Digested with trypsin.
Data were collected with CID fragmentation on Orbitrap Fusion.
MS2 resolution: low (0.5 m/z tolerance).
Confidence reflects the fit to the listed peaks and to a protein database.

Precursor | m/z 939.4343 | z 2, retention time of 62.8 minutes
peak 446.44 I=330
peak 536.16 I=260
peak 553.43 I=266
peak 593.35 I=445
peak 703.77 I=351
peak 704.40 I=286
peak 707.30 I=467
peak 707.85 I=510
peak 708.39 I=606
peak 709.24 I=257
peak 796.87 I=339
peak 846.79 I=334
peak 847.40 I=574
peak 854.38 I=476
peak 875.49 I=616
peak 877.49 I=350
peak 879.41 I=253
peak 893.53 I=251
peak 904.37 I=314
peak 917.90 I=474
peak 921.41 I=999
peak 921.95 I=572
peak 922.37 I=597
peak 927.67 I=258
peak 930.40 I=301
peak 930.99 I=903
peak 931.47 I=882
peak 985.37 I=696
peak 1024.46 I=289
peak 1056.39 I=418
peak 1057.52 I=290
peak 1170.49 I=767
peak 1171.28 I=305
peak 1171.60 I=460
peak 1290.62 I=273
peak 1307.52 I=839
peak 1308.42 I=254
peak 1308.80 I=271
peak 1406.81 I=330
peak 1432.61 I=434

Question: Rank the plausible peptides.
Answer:
  GQTGQVHNAMFNFGANGK 0.99

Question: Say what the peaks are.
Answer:
mz,ion
446.44,y5
553.43,b6-H2O
593.35,y6
703.77,y13 2+
707.30,y7
708.39,b7
709.24,b7 isotope
846.79,y16 2+
854.38,y8
893.53,b9
930.40,p-H2O 2+
985.37,y9
1024.46,b10
1056.39,y10
1057.52,y10 isotope
1170.49,y11
1290.62,y12-NH3
1307.52,y12
1308.42,y12 isotope
1406.81,y13
1432.61,b13